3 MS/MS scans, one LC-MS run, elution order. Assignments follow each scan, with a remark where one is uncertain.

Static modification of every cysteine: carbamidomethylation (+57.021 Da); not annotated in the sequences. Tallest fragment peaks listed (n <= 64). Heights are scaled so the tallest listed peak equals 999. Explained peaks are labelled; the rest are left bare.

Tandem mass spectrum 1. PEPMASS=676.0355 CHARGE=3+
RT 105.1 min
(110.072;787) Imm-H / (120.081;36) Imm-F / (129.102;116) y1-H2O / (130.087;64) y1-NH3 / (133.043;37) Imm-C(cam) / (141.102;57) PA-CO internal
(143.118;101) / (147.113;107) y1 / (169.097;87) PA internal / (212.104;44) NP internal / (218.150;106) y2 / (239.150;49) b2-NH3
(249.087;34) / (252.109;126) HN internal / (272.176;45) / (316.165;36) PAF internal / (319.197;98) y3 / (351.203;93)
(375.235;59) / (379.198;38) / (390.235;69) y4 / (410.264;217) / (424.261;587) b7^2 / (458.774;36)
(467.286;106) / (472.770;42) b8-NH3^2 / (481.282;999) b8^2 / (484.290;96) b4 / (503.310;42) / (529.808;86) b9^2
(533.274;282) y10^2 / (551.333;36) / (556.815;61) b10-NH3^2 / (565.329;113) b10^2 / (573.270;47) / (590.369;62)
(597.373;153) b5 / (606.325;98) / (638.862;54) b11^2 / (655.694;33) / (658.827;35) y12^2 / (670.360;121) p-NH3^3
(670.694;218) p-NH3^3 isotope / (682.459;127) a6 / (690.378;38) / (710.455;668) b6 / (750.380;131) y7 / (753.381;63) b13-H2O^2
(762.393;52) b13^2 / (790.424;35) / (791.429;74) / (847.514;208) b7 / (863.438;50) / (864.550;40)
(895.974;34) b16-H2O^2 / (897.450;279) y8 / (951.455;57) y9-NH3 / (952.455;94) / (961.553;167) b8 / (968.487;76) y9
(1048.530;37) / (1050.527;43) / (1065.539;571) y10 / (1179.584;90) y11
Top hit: VRVELLHNPAFCSLATAK, 99%
Molecular formula: C90H148N26O25S | Matched intensity: 83%

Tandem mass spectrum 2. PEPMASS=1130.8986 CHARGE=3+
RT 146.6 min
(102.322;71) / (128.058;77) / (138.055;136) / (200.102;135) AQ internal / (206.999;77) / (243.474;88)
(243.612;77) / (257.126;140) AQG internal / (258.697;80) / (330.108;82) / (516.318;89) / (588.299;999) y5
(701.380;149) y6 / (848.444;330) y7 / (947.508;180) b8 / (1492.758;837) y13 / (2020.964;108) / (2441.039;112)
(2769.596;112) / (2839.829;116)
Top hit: AELKEKFTAFCK[+42.0106]AQGFTEDSIVFLPQTDK, 15%; [+42.0106]-AELKEKFTAFCKAQGFTEDSIVFLPQTDK, 15%; AELKEK[+42.0106]FTAFCKAQGFTEDSIVFLPQTDK, 15%; AELK[+42.0106]EKFTAFCKAQGFTEDSIVFLPQTDK, 15%; something unlisted, 40%

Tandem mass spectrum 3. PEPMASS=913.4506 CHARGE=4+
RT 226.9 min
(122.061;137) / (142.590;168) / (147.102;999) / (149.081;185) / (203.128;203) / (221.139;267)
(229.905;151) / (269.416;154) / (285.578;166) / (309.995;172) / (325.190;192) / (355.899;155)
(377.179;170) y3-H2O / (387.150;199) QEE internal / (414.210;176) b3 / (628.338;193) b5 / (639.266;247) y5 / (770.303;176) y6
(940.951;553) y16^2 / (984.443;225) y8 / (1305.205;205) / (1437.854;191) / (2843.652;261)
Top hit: WVQTLSEQVQEELLSPQVTQELTTLMDETM[+15.9949]K, 55%; something unlisted, 45%

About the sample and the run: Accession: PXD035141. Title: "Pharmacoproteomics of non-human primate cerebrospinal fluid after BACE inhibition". Species: Macaca mulatta. Pharmacoproteomics of rhesus macaque cerebrospinal fluid after a single oral dose of the BACE inhibitor MBI-4 or vehicle, to find in vivo BACE1 substrates. CSF was sampled before dosing and at 12 and 24 h after dosing, with three animals per dose level. Enzymatic digestion was performed using trypsin. The instrument was Q Exactive, and the fragmentation method was HCD.